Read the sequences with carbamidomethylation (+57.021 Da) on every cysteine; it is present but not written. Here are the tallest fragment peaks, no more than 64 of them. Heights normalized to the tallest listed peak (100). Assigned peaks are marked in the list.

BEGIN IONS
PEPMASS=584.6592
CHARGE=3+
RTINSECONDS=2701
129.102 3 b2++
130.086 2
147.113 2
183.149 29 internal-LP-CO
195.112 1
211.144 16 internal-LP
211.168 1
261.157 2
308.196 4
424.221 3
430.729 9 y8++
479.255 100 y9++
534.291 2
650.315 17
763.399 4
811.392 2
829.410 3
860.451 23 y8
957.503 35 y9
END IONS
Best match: KKVNPDLPIATEPSSR - 60%
Neutral mass: 1750.956 Da

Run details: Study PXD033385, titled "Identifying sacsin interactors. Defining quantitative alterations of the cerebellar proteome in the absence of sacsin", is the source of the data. The study's record names Homo sapiens and Mus musculus. Sample details: strain: C57BL/6; material: cerebellum; genotype: Sacs knockout; extract: whole tissue lysate (8 M urea); method: Orbitrap Exploris 480. Proteolytic enzyme: trypsin. Spectra were acquired by HCD fragmentation.